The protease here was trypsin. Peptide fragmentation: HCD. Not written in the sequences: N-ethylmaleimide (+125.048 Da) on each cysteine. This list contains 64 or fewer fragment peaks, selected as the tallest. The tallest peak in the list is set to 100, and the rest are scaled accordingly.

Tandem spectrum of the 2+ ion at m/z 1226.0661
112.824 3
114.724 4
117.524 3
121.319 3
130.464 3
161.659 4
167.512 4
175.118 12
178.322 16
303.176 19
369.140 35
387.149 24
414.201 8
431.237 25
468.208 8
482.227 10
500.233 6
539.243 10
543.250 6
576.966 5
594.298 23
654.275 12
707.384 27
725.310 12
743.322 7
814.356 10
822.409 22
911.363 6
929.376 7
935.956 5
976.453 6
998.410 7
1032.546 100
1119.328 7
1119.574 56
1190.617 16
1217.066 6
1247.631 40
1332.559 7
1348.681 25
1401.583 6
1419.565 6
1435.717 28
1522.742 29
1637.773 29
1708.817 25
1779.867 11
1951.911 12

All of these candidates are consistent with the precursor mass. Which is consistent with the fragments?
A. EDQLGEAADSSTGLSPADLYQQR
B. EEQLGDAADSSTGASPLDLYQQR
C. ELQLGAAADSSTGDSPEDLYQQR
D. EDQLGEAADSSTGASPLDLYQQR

B, namely EEQLGDAADSSTGASPLDLYQQR.

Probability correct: 0.99
Marked peaks: y8 (1032.546), y9 (1119.574), y11 (1247.631), b3-H2O (369.140), y14 (1522.742), y15 (1637.773), y13 (1435.717), y5 (707.384), y3 (431.237), y16 (1708.817), y12 (1348.681), b3 (387.149), y4 (594.298), y6 (822.409), y2 (303.176), y10 (1190.617), b7-H2O (725.310), y1 (175.118), y19 (1951.911), b6-H2O (654.275), y17 (1779.867), b4-H2O (482.227), b5-H2O (539.243), b8 (814.356), internal QLGD (414.201), b9 (929.376), b7 (743.322), b14 (1332.559), b10-H2O (998.410), p-H2O^2 (1217.066), b9-H2O (911.363), b4 (500.233), b15-H2O (1401.583), b15 (1419.565), y19^2 (976.453)